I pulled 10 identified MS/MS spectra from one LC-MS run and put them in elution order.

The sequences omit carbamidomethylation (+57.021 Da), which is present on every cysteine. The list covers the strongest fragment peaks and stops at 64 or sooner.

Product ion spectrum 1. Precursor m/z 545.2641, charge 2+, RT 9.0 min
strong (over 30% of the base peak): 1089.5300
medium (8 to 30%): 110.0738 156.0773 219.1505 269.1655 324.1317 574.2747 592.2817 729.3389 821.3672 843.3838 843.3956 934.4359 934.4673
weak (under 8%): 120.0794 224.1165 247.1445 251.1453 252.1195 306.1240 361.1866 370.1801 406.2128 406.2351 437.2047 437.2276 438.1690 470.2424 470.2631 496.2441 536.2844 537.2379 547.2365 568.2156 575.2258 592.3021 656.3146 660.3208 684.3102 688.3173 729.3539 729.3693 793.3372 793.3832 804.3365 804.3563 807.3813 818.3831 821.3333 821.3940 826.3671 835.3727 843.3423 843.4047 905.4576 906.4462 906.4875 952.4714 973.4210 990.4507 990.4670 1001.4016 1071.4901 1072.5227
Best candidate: VFNHGEHIH
ID confidence: 0.99
Mods: none
Explained intensity: 41%
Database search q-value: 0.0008
Peaks accounted for:
mz,ion
156.0773,y1 +H
269.1655,y2 +I
406.2128,y3 +H
592.2817,y5 +GE
729.3389,y6 +H
843.3838,y7 +N
990.4507,y8 +F
247.1445,b2 +VF
361.1866,b3 +N
684.3102,b6 +HGE
821.3672,b7 +H
934.4673,b8 +I
574.2747,y5-H2O
826.3671,y7-NH3
973.4210,y8-NH3
804.3365,b7-NH3
219.1505,a2
656.3146,a6
324.1317,int. HGE
438.1690,int. NHGE
110.0738,Imm-H
120.0794,Imm-F

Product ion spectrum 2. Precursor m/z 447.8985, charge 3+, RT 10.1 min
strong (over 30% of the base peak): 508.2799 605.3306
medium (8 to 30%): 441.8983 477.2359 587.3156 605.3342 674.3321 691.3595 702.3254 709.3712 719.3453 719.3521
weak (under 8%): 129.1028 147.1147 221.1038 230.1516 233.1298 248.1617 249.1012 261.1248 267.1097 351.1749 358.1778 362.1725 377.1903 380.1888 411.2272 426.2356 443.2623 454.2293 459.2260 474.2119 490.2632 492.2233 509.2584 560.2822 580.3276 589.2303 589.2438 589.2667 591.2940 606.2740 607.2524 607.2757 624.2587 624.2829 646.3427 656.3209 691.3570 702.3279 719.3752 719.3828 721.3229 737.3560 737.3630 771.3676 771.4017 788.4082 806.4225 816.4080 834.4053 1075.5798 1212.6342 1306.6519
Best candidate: EHKDNLPPYTK
ID confidence: 0.99
Mods: none
Explained intensity: 60%
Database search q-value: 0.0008
Peaks accounted for:
mz,ion
147.1147,y1 +K
248.1617,y2 +T
411.2272,y3 +Y
508.2799,y4 +P
605.3306,y5 +P
1075.5798,y9
1212.6342,y10 +H
267.1097,b2 +EH
624.2829,b5 +KDN
737.3560,b6 +L
834.4053,b7 +P
129.1028,y1-H2O
230.1516,y2-H2O
490.2632,y4-H2O
587.3156,y5-H2O
249.1012,b2-H2O
377.1903,b3-H2O
492.2233,b4-H2O
606.2740,b5-H2O
607.2524,b5-NH3
719.3453,b6-H2O
816.4080,b7-H2O
806.4225,a7
441.8983,precursor-H2O³⁺
233.1298,int. PY-CO
261.1248,int. PY
358.1778,int. PPY
362.1725,int. PYT
459.2260,int. PPYT

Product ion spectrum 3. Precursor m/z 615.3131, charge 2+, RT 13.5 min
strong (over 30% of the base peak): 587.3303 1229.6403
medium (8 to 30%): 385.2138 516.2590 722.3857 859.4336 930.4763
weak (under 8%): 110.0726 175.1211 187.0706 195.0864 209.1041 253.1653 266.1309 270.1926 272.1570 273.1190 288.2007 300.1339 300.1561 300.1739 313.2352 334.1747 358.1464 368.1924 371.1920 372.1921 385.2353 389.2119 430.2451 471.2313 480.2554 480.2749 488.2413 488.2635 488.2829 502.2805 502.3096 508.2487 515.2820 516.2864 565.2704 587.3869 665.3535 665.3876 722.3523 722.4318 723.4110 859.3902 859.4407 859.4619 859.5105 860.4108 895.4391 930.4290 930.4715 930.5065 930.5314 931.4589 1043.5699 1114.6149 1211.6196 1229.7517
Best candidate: DAIAHGYIVDR
ID confidence: 0.90
Mods: none
Explained intensity: 23%
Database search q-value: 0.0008
Peaks accounted for:
mz,ion
175.1211,y1 +R
389.2119,y3 +VD
665.3535,y5 +YI
722.3857,y6 +G
859.4407,y7 +H
930.4763,y8 +A
1043.5699,y9 +I
1114.6149,y10 +A
187.0706,b2 +DA
300.1561,b3 +I
371.1920,b4 +A
508.2487,b5 +H
565.2704,b6 +G
273.1190,y2-NH3
372.1921,y3-NH3
272.1570,a3
480.2554,a5
334.1747,int. GYI
471.2313,int. HGYI
110.0726,Imm-H

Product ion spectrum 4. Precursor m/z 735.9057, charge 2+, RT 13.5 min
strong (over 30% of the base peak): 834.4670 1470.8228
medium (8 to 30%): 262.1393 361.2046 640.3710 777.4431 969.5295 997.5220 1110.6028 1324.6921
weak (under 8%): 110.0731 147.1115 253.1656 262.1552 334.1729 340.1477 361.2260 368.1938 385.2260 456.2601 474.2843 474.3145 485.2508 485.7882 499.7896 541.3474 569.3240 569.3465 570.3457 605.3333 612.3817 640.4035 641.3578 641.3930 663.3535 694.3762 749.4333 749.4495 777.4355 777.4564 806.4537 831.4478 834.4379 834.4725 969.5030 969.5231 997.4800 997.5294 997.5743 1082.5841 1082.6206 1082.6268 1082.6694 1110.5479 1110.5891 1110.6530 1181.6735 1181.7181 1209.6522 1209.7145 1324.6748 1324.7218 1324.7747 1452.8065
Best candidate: IRDAIAHGYIVDK
ID confidence: 0.99
Mods: none
Explained intensity: 41%
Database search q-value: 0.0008
Peaks accounted for:
mz,ion
147.1115,y1 +K
262.1393,y2 +D
361.2046,y3 +V
474.2843,y4 +I
694.3762,y6 +GY
831.4478,y7 +H
385.2260,b3 +IRD
456.2601,b4 +A
569.3465,b5 +I
640.3710,b6 +A
777.4355,b7 +H
834.4670,b8 +G
997.5220,b9 +Y
1110.6028,b10 +I
1209.6522,b11 +V
605.3333,b11²⁺
1324.6921,b12 +D
997.5294,y9-H2O
253.1656,b2-NH3
368.1938,b3-NH3
541.3474,a5
612.3817,a6
969.5231,a9
1181.6735,a11
334.1729,int. GYI
110.0731,Imm-H

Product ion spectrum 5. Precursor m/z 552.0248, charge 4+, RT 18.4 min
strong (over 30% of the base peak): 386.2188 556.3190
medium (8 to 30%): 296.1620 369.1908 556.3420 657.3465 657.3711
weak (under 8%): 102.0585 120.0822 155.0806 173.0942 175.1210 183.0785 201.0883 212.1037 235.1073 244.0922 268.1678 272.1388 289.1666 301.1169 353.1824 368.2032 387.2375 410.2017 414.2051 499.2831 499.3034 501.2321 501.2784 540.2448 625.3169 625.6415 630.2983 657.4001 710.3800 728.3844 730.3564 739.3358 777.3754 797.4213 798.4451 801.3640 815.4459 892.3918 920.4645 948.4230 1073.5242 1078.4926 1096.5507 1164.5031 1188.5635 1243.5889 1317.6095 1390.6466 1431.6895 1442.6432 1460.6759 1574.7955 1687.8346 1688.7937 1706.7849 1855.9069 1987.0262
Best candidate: EALGGADSGLKDFESATGIPNR
ID confidence: 0.90
Mods: none
Explained intensity: 73%
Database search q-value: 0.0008
Peaks accounted for:
mz,ion
175.1210,y1 +R
289.1666,y2 +N
386.2188,y3 +P
499.3034,y4 +I
556.3190,y5 +G
657.3711,y6 +T
815.4459,y8 +SA
201.0883,b2 +EA
1390.6466,b14
739.3358,b15²⁺ +S
1706.7849,b18 +ATG
272.1388,y2-NH3
369.1908,y3-NH3
797.4213,y8-H2O
1073.5242,y10-H2O
1188.5635,y11-H2O
1574.7955,y15-NH3
1987.0262,y20-H2O
183.0785,b2-H2O
296.1620,b3-H2O
353.1824,b4-H2O
410.2017,b5-H2O
1096.5507,b12-H2O
1243.5889,b13-H2O
1460.6759,b15-NH3
730.3564,b15-H2O²⁺
1688.7937,b18-H2O
173.0942,a2
212.1037,int. PN
244.0922,int. GAD
268.1678,int. GIP
301.1169,int. GGAD
120.0822,Imm-F

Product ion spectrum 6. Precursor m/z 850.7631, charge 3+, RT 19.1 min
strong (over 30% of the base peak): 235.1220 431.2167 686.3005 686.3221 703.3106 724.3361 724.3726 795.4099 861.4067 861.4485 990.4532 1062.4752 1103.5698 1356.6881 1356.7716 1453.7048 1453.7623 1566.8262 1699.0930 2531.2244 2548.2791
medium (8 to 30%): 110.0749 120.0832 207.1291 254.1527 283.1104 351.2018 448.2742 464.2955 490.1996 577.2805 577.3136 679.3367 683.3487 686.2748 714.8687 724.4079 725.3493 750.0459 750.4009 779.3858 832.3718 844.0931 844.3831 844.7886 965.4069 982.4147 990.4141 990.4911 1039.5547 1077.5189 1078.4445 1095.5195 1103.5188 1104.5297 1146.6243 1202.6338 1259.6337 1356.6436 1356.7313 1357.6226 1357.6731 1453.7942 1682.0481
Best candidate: QSDPHGKYALPPGVLEHFETATR
ID confidence: 0.90
Mods: none
Explained intensity: 30%
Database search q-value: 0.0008
Peaks accounted for:
mz,ion
724.3726,y6
861.4067,y7 +H
431.2167,y7²⁺
990.4532,y8 +E
1103.5698,y9 +L
1202.6338,y10 +V
1259.6337,y11 +G
1356.6881,y12 +P
1453.7623,y13 +P
1566.8262,y14 +L
844.3831,y7-NH3
254.1527,int. PGV
351.2018,int. PPGV
120.0832,Imm-F

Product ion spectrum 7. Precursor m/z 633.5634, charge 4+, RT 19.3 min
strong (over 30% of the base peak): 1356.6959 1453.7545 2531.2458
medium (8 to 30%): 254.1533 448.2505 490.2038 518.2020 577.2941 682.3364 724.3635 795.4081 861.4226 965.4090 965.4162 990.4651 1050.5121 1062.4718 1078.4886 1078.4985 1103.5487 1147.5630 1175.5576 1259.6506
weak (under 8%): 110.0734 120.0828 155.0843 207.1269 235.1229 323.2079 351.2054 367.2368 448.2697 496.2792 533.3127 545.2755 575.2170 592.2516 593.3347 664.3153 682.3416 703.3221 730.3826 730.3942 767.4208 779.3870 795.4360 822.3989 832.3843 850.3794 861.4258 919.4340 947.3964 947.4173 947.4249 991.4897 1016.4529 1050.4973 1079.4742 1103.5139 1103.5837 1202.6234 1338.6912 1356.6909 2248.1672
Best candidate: [-17.0265]-QGDPHGKFDLPPGVLEHFETATR
ID confidence: 0.99
Mods: cyclisation to pyroglutamate on the N-terminus
Explained intensity: 60%
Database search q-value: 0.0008
Peaks accounted for:
mz,ion
448.2505,y4
577.2941,y5 +E
724.3635,y6 +F
861.4226,y7 +H
990.4651,y8 +E
1103.5487,y9 +L
1202.6234,y10 +V
1259.6506,y11 +G
1356.6909,y12 +P
1453.7545,y13 +P
2248.1672,y20
518.2020,b5
575.2170,b6 +G
703.3221,b7 +K
850.3794,b8 +F
965.4090,b9 +D
1078.4985,b10 +L
1175.5576,b11 +P
1338.6912,y12-H2O
832.3843,b8-H2O
947.3964,b9-H2O
490.2038,a5
1050.4973,a10
2531.2458,precursor
351.2054,int. PPGV
367.2368,int. PGVL
496.2792,int. PGVLE
593.3347,int. PPGVLE
682.3364,int. PHGKFD
110.0734,Imm-H
120.0828,Imm-F

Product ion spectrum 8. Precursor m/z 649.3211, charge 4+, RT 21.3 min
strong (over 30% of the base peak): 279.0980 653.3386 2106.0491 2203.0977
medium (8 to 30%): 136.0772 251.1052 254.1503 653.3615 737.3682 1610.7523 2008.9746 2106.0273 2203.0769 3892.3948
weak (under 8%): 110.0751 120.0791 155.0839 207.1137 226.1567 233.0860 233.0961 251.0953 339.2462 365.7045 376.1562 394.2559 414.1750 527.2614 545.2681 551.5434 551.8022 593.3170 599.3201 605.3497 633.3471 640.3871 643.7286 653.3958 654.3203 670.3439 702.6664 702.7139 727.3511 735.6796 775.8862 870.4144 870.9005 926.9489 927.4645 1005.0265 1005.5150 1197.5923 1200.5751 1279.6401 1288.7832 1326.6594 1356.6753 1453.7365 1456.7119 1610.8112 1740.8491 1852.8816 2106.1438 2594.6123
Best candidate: YDLPPGVLEHFETATRDPSFFR
ID confidence: 0.99
Mods: none
Explained intensity: 58%
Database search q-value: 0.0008
Peaks accounted for:
mz,ion
653.3386,y5
1197.5923,y10
1326.6594,y11 +E
737.3682,y12²⁺ +F
1610.7523,y13 +H
870.4144,y14²⁺ +E
1852.8816,y15 +L
926.9489,y15²⁺
2008.9746,y17 +GV
670.3439,y17³⁺
2106.0491,y18 +P
2203.0977,y19 +P
279.0980,b2 +YD
1456.7119,y12-NH3
251.1052,a2
254.1503,int. PGV
414.1750,int. EHF
527.2614,int. LEHF
120.0791,Imm-F
136.0772,Imm-Y

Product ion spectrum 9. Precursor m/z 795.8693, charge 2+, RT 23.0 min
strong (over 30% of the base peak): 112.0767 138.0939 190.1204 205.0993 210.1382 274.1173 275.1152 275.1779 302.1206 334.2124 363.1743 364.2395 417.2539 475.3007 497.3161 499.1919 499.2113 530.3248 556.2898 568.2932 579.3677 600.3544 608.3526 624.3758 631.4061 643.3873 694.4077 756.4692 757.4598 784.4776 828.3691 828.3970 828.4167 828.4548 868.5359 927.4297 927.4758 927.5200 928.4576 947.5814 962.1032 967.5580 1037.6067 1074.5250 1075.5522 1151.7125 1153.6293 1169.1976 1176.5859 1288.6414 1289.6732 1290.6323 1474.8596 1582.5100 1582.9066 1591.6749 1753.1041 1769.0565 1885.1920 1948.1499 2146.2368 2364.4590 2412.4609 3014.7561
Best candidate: DWNTFVSNAAYFR
ID confidence: 0.90
Mods: none
Explained intensity: 13%
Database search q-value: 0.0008
Peaks accounted for:
mz,ion
556.2898,y4
828.3970,y7 +SNA
927.4758,y8 +V
1074.5250,y9 +F
499.1919,b4-H2O
274.1173,a2

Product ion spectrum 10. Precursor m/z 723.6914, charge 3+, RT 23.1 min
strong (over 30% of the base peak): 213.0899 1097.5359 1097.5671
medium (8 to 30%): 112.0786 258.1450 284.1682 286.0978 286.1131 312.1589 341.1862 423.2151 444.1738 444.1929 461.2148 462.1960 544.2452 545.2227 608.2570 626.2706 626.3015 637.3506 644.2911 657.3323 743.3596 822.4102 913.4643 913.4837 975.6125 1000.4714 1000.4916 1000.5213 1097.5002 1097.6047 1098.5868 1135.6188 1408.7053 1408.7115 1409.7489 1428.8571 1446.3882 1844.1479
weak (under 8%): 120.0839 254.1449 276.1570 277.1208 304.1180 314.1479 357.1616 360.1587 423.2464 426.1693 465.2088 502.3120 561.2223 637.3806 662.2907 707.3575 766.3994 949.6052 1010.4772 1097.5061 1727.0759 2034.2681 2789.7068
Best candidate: SSESAVTVPDVPSFETLFEK
ID confidence: 0.90
Mods: none
Explained intensity: 22%
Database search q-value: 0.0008
Peaks accounted for:
mz,ion
276.1570,y2 +EK
637.3506,y5 +TLF
766.3994,y6 +E
913.4643,y7 +F
1000.4916,y8 +S
1097.5359,y9 +P
1408.7053,y12 +PDV
304.1180,b3 +SSE
662.2907,b7
258.1450,y2-H2O
286.0978,b3-H2O
444.1738,b5-H2O
644.2911,b7-H2O
743.3596,b8-H2O

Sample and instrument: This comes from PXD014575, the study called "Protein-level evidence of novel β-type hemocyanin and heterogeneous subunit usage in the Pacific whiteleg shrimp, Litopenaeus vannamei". The material is from Penaeus vannamei. Sample details: material: hemolymph. enzyme=trypsin. Data acquired on TripleTOF 5600.